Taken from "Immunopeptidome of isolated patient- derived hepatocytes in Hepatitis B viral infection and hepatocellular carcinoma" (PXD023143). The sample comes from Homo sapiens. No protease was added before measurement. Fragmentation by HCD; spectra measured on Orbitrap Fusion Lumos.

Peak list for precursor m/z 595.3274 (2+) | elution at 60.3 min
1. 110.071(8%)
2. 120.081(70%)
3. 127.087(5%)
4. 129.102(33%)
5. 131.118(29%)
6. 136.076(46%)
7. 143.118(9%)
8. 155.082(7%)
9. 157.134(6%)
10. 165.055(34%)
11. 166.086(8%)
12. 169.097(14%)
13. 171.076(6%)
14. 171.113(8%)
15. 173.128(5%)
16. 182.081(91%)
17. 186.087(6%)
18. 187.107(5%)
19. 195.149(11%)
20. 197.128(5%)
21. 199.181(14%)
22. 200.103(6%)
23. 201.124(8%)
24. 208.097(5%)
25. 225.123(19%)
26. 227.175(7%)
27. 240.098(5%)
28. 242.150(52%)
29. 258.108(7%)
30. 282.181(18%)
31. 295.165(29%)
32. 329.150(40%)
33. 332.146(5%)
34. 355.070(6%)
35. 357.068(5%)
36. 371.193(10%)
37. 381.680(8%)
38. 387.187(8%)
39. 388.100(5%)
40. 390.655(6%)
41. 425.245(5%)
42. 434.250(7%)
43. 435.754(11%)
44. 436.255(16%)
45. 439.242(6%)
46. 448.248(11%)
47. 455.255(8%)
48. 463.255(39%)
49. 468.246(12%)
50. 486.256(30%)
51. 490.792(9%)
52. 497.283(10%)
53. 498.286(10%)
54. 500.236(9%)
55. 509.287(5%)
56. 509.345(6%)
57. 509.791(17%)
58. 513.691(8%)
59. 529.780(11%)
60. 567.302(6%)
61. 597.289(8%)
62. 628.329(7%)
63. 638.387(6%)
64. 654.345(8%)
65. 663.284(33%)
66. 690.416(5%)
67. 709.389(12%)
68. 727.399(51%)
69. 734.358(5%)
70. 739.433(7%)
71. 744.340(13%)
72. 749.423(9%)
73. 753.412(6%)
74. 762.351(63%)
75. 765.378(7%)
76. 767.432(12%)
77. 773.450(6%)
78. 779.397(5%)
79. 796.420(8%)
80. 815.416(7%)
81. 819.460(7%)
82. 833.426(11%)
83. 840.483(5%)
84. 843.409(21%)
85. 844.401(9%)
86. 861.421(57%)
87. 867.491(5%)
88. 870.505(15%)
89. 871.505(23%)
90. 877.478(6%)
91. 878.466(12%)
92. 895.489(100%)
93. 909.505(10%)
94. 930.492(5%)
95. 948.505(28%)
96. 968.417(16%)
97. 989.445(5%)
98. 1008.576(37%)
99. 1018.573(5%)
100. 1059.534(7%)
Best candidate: LQEEKVPAIY, 99%
Elemental formula: C55H88N12O17
Calculated monoisotopic mass: 1188.6390 Da
Bond coverage: 7 of 9
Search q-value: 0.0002
Species: Homo sapiens
Precursor neutral mass: 1188.640 Da
Stretches of unproven order: L1-Q2, P7-A8
Fragment matches: 182.081 y(1) | 295.165 y(2) | 463.255 y(4) | 690.416 y(6) | 819.460 y(7) | 948.505 y(8) | 242.150 b(2) | 371.193 b(3) | 500.236 b(4) | 628.329 b(5) | 727.399 b(6) | 895.489 b(8) | 448.248 b(8)(2+) | 1008.576 b(9) | 930.492 y(8)-H2O | 1059.534 y(9)-NH3 | 529.780 y(9)-H2O(2+) | 225.123 b(2)-NH3 | 709.389 b(6)-H2O | 877.478 b(8)-H2O | 878.466 b(8)-NH3 | 439.242 b(8)-H2O(2+) | 867.491 a(8) | 282.181 int PAI | 387.187 int EEK | 486.256 int EEKV | 136.076 Imm-Y